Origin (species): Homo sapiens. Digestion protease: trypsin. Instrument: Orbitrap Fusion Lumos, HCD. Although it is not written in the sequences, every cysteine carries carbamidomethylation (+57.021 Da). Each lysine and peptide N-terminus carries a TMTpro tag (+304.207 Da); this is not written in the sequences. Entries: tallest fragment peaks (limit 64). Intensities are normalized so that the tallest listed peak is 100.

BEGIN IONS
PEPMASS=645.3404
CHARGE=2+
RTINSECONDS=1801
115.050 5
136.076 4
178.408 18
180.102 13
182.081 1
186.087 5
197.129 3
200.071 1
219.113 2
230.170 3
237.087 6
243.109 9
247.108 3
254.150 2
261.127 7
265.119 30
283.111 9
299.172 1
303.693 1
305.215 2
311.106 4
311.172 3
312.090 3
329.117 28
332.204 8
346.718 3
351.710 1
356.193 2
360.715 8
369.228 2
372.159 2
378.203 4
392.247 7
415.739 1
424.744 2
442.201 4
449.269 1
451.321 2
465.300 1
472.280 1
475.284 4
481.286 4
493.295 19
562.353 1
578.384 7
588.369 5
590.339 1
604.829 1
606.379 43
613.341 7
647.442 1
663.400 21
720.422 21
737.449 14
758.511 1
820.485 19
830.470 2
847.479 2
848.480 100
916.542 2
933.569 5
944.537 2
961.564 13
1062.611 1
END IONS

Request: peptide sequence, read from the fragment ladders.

The precursor, m/z 645.3404 with charge state 2+, has neutral mass 1288.666 Da.

Starting from water plus a proton (19.018), the y series reads from the C-terminus:
y1 182.081: +163.063 = Y
y2 329.117: +147.036 = M(+15.99)
y3 442.201: +113.084 = L/I
Last y ion to whole peptide (MH+): 847.47 = an unassigned stretch

From the N-terminus, the b series, with one proton (1.007) as its origin:
b1 392.247: +391.240 = S with the terminal +304.21
b2 493.295: +101.048 = T
b3 606.379: +113.084 = L/I
b4 663.400: +57.021 = G
b5 720.422: +57.022 = G
b6 848.480: +128.058 = Q
b7 961.564: +113.084 = L/I
MH+ minus water minus the last b ion: 310.10 = possibly M(+15.99) + Y (order not shown)

The matched peptide reads STIGGQIM[Oxidation]Y and has a calculated mass of 1288.666 Da. The ladders do not distinguish L from I.

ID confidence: 0.99
Identified fragments:
- y1, 182.081
- y2, 329.117
- y3, 442.201
- b1, 392.247
- b2, 493.295
- b3, 606.379
- b4, 663.400
- b5, 720.422
- b6, 848.480
- b7, 961.564
- y2-64, 265.119
- y2-18, 311.106
- y3-64, 378.203
- b2-18, 475.284
- b3-18, 588.369
- b6-18, 830.470
- b7-17, 944.537
- a2, 465.300
- a3, 578.384
- a6, 820.485
- a7, 933.569
- p-64^2+, 613.341
- int(GG), 115.050
- int(GQ), 186.087
- int(GGQ), 243.109
- int(IM[Oxidation]), 261.127
- int(GQI), 299.172
- int(IGGQ), 356.193
- imm(Y), 136.076
- tag ion, 305.215